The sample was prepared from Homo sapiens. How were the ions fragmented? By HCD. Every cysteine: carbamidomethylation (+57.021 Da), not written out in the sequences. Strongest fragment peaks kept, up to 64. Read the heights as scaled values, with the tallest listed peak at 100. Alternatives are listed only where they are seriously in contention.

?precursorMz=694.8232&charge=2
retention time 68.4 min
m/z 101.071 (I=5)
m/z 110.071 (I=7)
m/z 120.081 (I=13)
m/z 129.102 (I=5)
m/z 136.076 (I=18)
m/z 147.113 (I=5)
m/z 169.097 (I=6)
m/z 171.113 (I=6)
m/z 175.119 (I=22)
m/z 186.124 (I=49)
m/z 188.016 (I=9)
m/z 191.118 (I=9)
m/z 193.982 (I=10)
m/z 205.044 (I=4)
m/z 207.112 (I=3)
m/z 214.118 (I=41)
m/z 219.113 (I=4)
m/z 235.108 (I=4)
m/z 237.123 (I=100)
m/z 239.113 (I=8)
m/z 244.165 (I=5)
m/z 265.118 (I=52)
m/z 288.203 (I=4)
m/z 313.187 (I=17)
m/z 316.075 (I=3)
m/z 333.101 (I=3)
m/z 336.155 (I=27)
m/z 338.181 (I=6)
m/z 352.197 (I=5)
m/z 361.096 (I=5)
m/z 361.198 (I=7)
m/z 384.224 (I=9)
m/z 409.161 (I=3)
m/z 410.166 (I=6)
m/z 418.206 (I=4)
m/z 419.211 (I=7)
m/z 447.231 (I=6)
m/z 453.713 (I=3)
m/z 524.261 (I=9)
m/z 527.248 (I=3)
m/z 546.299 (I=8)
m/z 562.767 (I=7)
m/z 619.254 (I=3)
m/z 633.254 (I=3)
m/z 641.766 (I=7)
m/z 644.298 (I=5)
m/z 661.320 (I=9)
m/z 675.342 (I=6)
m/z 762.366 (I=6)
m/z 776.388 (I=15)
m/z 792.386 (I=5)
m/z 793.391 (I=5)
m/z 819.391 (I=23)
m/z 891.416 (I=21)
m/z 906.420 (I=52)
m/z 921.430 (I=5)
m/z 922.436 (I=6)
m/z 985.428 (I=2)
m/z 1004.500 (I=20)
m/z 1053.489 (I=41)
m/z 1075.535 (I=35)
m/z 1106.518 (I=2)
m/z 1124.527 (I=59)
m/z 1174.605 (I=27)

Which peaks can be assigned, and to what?
175.119,y1+ +R
361.198,y2+ +W
524.261,y3+ +Y
661.320,y4+ +H
762.366,y5+ +T
819.391,y6+ +G
906.420,y7+ +S
453.713,y7++
1053.489,y8+ +F
527.248,y8++
1124.527,y9+ +A
562.767,y9++
644.298,y10++ +Y
265.118,b2+ +TY
336.155,b3+ +A
1106.518,y9-H2O+
237.123,a2+
191.118,AF-CO internal
207.112,YA-CO internal
219.113,AF internal
235.108,YA internal
239.113,TH internal
110.071,immonium H
120.081,immonium F
136.076,immonium Y

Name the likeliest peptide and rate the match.
TYAFSGTHYWR
Confidence: 99%
Probable second peptide in the scan: NVVALDTEVASNR, charge 2, m/z 694.36; its peaks: b2+ 214.118, b3+ 313.187, b4+ 384.224, y4+ 447.231, y5+ 546.299, y6+ 675.342, y7+ 776.388, y8+ 891.416, y9+ 1004.500, y10+ 1075.535, y11+ 1174.605